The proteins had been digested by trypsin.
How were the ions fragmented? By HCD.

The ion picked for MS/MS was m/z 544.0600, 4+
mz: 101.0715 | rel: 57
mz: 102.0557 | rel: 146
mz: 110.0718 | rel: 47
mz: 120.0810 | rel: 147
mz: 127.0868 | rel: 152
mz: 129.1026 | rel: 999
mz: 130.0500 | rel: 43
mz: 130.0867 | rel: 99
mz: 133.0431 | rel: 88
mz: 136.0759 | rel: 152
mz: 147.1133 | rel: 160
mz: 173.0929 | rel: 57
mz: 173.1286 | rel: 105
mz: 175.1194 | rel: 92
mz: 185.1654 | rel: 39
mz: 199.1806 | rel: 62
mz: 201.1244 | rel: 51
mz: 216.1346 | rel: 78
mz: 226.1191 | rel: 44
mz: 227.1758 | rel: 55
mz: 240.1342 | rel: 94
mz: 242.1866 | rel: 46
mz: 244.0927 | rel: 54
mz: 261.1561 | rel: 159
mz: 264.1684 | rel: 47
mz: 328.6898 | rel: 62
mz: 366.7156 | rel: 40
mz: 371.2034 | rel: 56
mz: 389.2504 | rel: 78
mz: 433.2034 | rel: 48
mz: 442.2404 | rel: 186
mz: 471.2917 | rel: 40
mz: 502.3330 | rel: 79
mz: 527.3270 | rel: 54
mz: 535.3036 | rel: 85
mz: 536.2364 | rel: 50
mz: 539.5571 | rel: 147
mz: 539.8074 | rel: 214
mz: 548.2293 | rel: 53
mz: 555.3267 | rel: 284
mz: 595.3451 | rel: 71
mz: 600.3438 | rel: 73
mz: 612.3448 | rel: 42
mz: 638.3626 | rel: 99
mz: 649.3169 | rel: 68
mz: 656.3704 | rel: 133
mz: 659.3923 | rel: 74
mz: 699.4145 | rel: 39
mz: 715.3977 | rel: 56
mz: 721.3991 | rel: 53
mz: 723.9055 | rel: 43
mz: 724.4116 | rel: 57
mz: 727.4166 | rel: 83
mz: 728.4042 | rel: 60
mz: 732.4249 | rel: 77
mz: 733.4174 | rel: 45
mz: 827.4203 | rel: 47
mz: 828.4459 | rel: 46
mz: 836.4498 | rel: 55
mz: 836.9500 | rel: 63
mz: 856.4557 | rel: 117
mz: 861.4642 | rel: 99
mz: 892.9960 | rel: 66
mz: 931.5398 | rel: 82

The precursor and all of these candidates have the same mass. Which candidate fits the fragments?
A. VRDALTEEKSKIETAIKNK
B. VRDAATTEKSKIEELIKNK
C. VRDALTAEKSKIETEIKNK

Which one? C, VRDALTAEKSKIETEIKNK. Matches among the b and y ions: 12 for A, 10 for B and 22 for C.

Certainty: 99%
Fragment matches:
102.0557	immonium E
120.0810	b2-NH3^2+
129.1026	y1-H2O
130.0867	y1-NH3
147.1133	y1
173.0929	internal TA
216.1346	internal KS
242.1866	internal KI
261.1561	y2
328.6898	b6^2+
366.7156	y6^2+
371.2034	b3
389.2504	y3
442.2404	b4
502.3330	y4
527.3270	a5
539.5571	p-H2O^4+
539.8074	p-NH3^4+
555.3267	b5
595.3451	y10^2+
600.3438	b11^2+
638.3626	b17^3+
656.3704	b6
659.3923	y11^2+
699.4145	a7
715.3977	y6-NH3
721.3991	b13^2+
723.9055	y12^2+
724.4116	y12^2+ isotope
727.4166	b7
732.4249	y6
836.4498	b15^2+
836.9500	b15^2+ isotope
856.4557	b8
861.4642	y7
892.9960	b16^2+